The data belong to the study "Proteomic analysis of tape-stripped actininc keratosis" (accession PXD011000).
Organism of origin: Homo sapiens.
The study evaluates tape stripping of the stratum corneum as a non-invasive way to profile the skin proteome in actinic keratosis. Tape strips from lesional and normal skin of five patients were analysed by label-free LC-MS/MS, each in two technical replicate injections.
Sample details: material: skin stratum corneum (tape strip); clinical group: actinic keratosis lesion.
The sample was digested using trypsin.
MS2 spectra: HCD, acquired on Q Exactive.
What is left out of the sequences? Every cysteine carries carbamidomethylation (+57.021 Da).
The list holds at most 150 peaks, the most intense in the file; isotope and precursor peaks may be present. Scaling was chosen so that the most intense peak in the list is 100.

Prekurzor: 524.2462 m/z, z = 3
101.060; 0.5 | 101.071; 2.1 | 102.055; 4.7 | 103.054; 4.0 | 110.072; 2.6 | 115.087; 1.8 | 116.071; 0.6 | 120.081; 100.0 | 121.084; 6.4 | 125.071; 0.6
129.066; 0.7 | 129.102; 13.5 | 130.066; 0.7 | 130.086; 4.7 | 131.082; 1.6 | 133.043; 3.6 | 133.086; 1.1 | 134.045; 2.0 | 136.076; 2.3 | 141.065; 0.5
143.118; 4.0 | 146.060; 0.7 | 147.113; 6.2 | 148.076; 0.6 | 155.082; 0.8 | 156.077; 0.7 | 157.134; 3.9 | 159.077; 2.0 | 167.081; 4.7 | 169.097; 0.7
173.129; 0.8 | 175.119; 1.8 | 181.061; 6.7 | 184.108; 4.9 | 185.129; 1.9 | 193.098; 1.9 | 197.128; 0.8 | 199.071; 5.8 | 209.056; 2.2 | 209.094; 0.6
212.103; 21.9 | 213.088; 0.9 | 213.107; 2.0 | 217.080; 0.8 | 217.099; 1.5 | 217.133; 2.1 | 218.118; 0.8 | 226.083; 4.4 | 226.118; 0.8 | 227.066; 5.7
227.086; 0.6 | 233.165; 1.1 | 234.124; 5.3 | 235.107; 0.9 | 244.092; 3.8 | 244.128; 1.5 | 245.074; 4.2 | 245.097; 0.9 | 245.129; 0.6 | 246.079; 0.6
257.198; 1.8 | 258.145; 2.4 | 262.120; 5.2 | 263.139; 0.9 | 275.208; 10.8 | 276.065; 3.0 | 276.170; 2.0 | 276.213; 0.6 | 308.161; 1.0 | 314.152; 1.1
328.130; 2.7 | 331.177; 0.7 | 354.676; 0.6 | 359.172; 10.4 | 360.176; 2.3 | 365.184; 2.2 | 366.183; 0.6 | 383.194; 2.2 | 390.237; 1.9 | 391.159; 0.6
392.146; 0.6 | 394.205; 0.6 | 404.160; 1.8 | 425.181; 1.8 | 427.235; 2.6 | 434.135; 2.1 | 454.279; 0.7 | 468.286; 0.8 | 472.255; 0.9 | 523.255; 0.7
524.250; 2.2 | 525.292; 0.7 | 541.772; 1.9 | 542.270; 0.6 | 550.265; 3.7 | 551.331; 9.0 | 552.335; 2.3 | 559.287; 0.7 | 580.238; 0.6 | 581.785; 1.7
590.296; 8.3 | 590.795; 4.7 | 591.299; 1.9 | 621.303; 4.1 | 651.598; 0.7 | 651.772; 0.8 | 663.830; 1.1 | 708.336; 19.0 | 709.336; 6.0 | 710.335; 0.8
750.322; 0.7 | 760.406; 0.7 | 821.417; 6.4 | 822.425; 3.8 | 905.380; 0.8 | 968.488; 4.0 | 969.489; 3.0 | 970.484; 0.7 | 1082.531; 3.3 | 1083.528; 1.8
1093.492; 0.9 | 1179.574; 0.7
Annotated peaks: 147.113 y1, 275.208 y2, 390.237 y3, 550.265 y4, 621.303 y5, 708.336 y6, 821.417 y7, 968.488 y8, 1082.531 y9, 541.772 y9++, 1179.574 y10, 590.296 y10++, 663.830 y11++, 245.074 b2, 392.146 b3, 129.102 y1-H2O, 130.086 y1-NH3, 257.198 y2-H2O, 581.785 y10-NH3++, 227.066 b2-H2O, 102.055 a1, 217.080 a2, 131.082 internal SA-CO, 141.065 internal SA-H2O, 159.077 internal SA, 184.108 internal PN-CO, 212.103 internal PN, 217.133 internal FP-CO, 234.124 internal NF-CO, 244.128 internal DK, 245.129 internal FP, 262.120 internal NF, 276.065 internal CD, 359.172 internal FPN, 404.160 internal CDK, 434.135 internal SACD, 472.255 internal PNFL, 559.287 internal PNFLS, 120.081 immonium F, 133.043 immonium C(cam), 121.084 immonium F iso1, 213.107 internal PN iso1, 246.079 b2 iso1, 276.213 y2 iso1, 360.176 internal FPN iso1, 542.270 y9++ iso1, 590.795 y10++ iso1, 591.299 y10++ iso2, 709.336 y6 iso1, 710.335 y6 iso2, 822.425 y7 iso1, 969.489 y8 iso1, 970.484 y8 iso2, 1083.528 y9 iso1
Potential peptides:
- EN[Deamidated]FPNFLSACDKK: 0.95
Precursor neutral mass: 1569.717 Da